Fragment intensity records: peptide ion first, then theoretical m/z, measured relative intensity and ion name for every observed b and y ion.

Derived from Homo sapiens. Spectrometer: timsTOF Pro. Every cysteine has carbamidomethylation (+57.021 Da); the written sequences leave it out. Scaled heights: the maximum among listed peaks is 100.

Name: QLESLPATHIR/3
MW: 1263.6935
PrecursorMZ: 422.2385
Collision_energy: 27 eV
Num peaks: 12
242.150 24 b2
347.703 42 y6++
404.245 23 y7++
425.262 11 y3
458.225 16 b4
526.310 71 y4
571.309 15 b5
597.347 39 y5
694.399 100 y6
807.484 9 y7
894.516 14 y8
1023.558 12 y9

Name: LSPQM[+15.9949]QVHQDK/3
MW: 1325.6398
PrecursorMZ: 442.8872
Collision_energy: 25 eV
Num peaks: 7
390.198 58 y3
527.257 100 y4
563.769 92 y9++
607.285 73 y10++
626.326 100 y5
754.384 41 y6
901.420 56 y7

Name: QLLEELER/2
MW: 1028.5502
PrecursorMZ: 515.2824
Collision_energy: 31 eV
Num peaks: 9
304.162 22 y2
355.234 17 b3
417.246 13 y3
484.277 22 b4
546.288 45 y4
613.319 10 b5
675.331 100 y5
788.415 95 y6
901.499 38 y7

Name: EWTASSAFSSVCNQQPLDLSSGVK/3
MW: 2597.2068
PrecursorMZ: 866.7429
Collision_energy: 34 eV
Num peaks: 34
316.129 23 b2
390.235 31 y4
417.177 47 b3
458.261 56 y9++
477.267 72 y5
488.214 35 b4
522.290 44 y10++
575.246 31 b5
586.320 45 y11++
590.351 37 y6
643.341 65 y12++
662.278 28 b6
705.378 37 y7
723.356 37 y13++
733.315 53 b7
772.891 33 y14++
816.406 33 y15++
818.462 35 y8
859.923 50 y16++
880.384 23 b8
915.515 100 y9
933.457 31 y17++
967.416 18 b9
968.975 16 y18++
1012.491 59 y19++
1043.573 72 y10
1054.448 22 b10
1091.526 40 y21++
1142.050 32 y22++
1153.516 25 b11
1171.632 43 y11
1285.675 27 y12
1313.547 11 b12
1445.705 15 y13

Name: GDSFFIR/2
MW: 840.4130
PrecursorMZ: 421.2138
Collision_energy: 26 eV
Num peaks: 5
260.088 39 b3
288.203 40 y2
435.271 100 y3
582.340 30 y4
669.372 68 y5

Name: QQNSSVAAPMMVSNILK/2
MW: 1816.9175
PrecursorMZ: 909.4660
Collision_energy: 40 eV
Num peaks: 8
574.356 100 y5
644.300 71 b6
673.424 82 y6
786.374 60 b8
1032.558 36 y9
1103.595 58 y10
1174.632 96 y11
1360.733 60 y13

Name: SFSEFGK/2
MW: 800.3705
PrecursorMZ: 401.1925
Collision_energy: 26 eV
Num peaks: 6
204.134 36 y2
235.108 58 b2
351.203 94 y3
480.245 55 y4
567.277 100 y5
714.346 45 y6

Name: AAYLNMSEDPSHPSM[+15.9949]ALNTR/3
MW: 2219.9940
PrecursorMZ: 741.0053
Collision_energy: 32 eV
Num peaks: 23
276.167 42 y2
306.145 37 b3
419.229 76 b4
453.229 43 y8++
521.759 33 y9++
533.272 56 b5
574.331 44 y5
613.801 100 y11++
664.312 29 b6
671.314 34 y12++
707.309 60 b13++
735.836 66 y13++
751.344 37 b7
779.352 60 y14++
844.872 97 y15++
901.893 47 y16++
905.451 77 y8
958.435 58 y17++
995.414 19 b9
1039.967 36 y18++
1129.542 6 y10
1226.595 23 y11
1647.678 12 b15

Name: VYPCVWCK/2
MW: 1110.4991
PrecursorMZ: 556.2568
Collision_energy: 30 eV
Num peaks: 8
307.143 63 y2
493.223 30 y3
592.291 34 y4
619.291 30 b5
752.322 50 y5
849.375 100 y6
965.401 41 b7
1012.438 17 y7